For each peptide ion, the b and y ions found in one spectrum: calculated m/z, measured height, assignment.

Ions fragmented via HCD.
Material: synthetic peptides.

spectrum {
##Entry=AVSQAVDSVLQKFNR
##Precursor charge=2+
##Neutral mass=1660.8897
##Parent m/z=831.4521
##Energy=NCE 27
171.113/23 "b2+"
175.119/8 "y1+"
289.162/15 "y2+"
386.203/23 "b4+"
436.230/31 "y3+"
457.241/46 "b5+"
556.309/15 "b6+"
564.325/31 "y4+"
603.336/8 "y10++"
638.854/15 "y11++"
671.336/15 "b7+"
692.384/31 "y5+"
702.883/15 "y12++"
746.399/100 "y13++"
805.468/46 "y6+"
904.536/15 "y7+"
991.568/54 "y8+"
1106.595/77 "y9+"
1205.664/54 "y10+"
1276.701/31 "y11+"
1491.791/8 "y13+"
}

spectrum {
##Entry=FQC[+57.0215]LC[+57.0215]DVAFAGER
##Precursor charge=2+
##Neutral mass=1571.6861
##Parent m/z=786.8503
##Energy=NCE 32
175.119/22 "y1+"
276.134/56 "b2+"
361.183/15 "y3+"
432.220/23 "y4+"
436.165/30 "b3+"
579.289/24 "y5+"
650.326/47 "y6+"
749.394/39 "y7+"
864.421/39 "y8+"
1024.452/99 "y9+"
1137.536/52 "y10+"
1297.566/100 "y11+"
}

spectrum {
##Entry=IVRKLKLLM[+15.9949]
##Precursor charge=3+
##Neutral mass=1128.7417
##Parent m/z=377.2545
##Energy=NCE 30
166.053/47 "y1+"
213.160/3 "b2+"
279.137/15 "y2+"
305.724/8 "b5++"
369.261/3 "b3+"
369.771/23 "b6++"
392.221/2 "y3+"
426.313/47 "b7++"
459.302/16 "y7++"
482.855/26 "b8++"
497.356/15 "b4+"
508.836/100 "y8++"
520.316/6 "y4+"
610.440/5 "b5+"
633.400/2 "y5+"
738.535/16 "b6+"
851.619/10 "b7+"
}

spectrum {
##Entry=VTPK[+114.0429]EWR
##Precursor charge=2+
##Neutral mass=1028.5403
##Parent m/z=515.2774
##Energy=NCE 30
175.119/2 "y1+"
201.123/14 "b2+"
361.198/7 "y2+"
415.219/100 "y5++"
465.743/8 "y6++"
490.241/4 "y3+"
732.379/4 "y4+"
829.432/48 "y5+"
930.479/2 "y6+"
}

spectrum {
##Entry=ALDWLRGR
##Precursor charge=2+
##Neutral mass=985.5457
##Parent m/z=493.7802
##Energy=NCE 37
175.119/20 "y1+"
185.128/21 "b2+"
232.140/12 "y2+"
300.155/7 "b3+"
344.206/100 "y5++"
401.720/8 "y6++"
458.262/9 "y7++"
687.405/3 "y5+"
802.432/6 "y6+"
}

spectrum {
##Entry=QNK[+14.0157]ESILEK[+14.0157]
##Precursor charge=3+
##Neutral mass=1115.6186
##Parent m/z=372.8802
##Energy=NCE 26
161.128/34 "y1+"
202.131/8 "y3++"
257.635/1 "b4++"
258.673/2 "y4++"
290.171/34 "y2+"
301.151/2 "b5++"
403.255/100 "y3+"
437.766/7 "y7++"
478.756/5 "b8++"
494.787/20 "y8++"
514.262/3 "b4+"
516.339/13 "y4+"
601.294/11 "b5+"
603.371/10 "y5+"
714.378/3 "b6+"
732.414/3 "y6+"
}

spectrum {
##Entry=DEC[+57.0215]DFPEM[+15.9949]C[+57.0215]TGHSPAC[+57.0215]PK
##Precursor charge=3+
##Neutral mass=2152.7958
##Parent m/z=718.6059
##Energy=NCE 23
244.166/2 "y2+"
245.077/11 "b2+"
405.107/9 "b3+"
520.134/13 "b4+"
572.286/1 "y5+"
631.260/5 "y11++"
659.318/2 "y6+"
667.203/12 "b5+"
695.781/3 "y12++"
744.307/100 "y13++"
817.842/29 "y14++"
875.355/32 "y15++"
955.370/23 "y16++"
}

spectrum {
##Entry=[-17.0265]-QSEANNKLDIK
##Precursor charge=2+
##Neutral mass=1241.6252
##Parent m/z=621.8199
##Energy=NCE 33
147.113/56 "y1+"
199.071/7 "b2+"
260.197/100 "y2+"
328.114/24 "b3+"
375.224/16 "y3+"
399.151/10 "b4+"
422.748/4 "y7++"
458.267/10 "y8++"
488.308/13 "y4+"
513.194/4 "b5+"
522.788/3 "y9++"
616.403/8 "y5+"
627.237/7 "b6+"
730.446/11 "y6+"
755.332/3 "b7+"
844.489/14 "y7+"
868.416/9 "b8+"
915.526/6 "y8+"
983.443/73 "b9+"
1096.527/4 "b10+"
}

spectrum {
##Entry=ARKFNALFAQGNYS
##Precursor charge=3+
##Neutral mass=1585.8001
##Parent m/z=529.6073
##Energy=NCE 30
106.050/31 "y1+"
228.146/6 "b2+"
269.113/43 "y2+"
344.698/6 "b6++"
356.240/2 "b3+"
401.240/22 "b7++"
474.774/35 "b8++"
503.309/5 "b4+"
510.293/53 "b9++"
574.322/42 "b10++"
602.833/25 "b11++"
617.352/7 "b5+"
659.854/100 "b12++"
688.389/10 "b6+"
741.386/8 "b13++"
801.473/21 "b7+"
948.541/14 "b8+"
1019.578/12 "b9+"
1147.637/1 "b10+"
1318.702/2 "b12+"
}

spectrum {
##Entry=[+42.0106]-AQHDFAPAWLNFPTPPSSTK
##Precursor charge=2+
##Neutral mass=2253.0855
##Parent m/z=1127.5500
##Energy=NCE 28
147.113/2 "y1+"
242.114/2 "b2+"
248.160/2 "y2+"
335.193/2 "y3+"
379.172/15 "b3+"
494.199/44 "b4+"
519.277/12 "y5+"
616.330/92 "y6+"
641.268/54 "b5+"
712.305/100 "b6+"
717.378/3 "y7+"
814.430/36 "y8+"
880.395/13 "b8+"
961.499/14 "y9+"
1006.997/13 "y18++"
1066.474/10 "b9+"
1071.026/3 "y19++"
1075.542/14 "y10+"
1179.558/8 "b10+"
1188.626/15 "y11+"
1293.601/6 "b11+"
1374.705/7 "y12+"
1440.670/12 "b12+"
1445.742/2 "y13+"
1542.795/50 "y14+"
1613.832/10 "y15+"
1638.770/8 "b14+"
}

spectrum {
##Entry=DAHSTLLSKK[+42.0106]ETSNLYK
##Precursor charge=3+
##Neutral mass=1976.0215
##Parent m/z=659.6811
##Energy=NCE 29
147.113/33 "y1+"
187.071/4 "b2+"
310.176/29 "y2+"
324.130/42 "b3+"
411.162/16 "b4+"
512.210/11 "b5+"
512.769/17 "y8++"
537.303/4 "y4+"
562.309/13 "b10++"
576.817/16 "y9++"
620.333/22 "y10++"
624.335/12 "y5+"
625.294/23 "b6+"
626.830/11 "b11++"
676.875/12 "y11++"
677.354/6 "b12++"
725.383/33 "y6+"
733.417/16 "y12++"
738.378/31 "b7+"
777.892/23 "b14++"
783.940/30 "y13++"
825.410/19 "b8+"
827.457/100 "y14++"
834.434/22 "b15++"
854.425/43 "y7+"
895.986/12 "y15++"
953.505/6 "b9+"
1024.531/51 "y8+"
1239.658/6 "y10+"
}

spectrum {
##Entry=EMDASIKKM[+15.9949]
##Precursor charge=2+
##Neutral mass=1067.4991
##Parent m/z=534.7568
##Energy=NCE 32
166.053/100 "y1+"
261.090/8 "b2+"
294.148/27 "y2+"
347.202/18 "y6++"
404.715/17 "y7++"
422.243/25 "y3+"
470.236/18 "y8++"
622.359/28 "y5+"
693.396/17 "y6+"
808.423/33 "y7+"
}

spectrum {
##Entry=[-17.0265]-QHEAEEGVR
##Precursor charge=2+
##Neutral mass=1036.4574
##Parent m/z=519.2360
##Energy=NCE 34
175.119/34 "y1+"
249.098/100 "b2+"
274.187/3 "y2+"
331.209/20 "y3+"
378.141/50 "b3+"
449.178/19 "b4+"
460.251/29 "y4+"
463.720/6 "y8++"
578.221/9 "b5+"
589.294/32 "y5+"
660.331/65 "y6+"
707.263/4 "b6+"
764.285/4 "b7+"
789.374/71 "y7+"
}

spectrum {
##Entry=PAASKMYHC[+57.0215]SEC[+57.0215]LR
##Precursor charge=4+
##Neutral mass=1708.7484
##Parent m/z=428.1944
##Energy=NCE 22
169.097/12 "b2+"
175.119/11 "y1+"
224.620/4 "y3++"
228.134/7 "b5++"
240.134/9 "b3+"
288.203/20 "y2+"
293.655/5 "b6++"
296.146/5 "b8+++"
327.166/8 "b4+"
332.658/1 "y5++"
349.490/11 "b9+++"
375.186/1 "b7++"
378.500/17 "b10+++"
412.673/32 "y6++"
419.172/12 "y9+++"
421.515/41 "b11+++"
443.716/35 "b8++"
448.234/73 "y3+"
455.261/10 "b5+"
474.858/5 "b12+++"
481.203/11 "y7++"
490.881/6 "y11+++"
514.560/37 "y12+++"
523.731/7 "b9++"
538.239/100 "y13+++"
562.734/36 "y8++"
567.247/9 "b10++"
577.276/35 "y4+"
628.254/32 "y9++"
631.768/14 "b11++"
664.308/22 "y5+"
692.302/4 "y10++"
711.784/3 "b12++"
735.818/8 "y11++"
771.337/2 "y12++"
824.339/11 "y6+"
}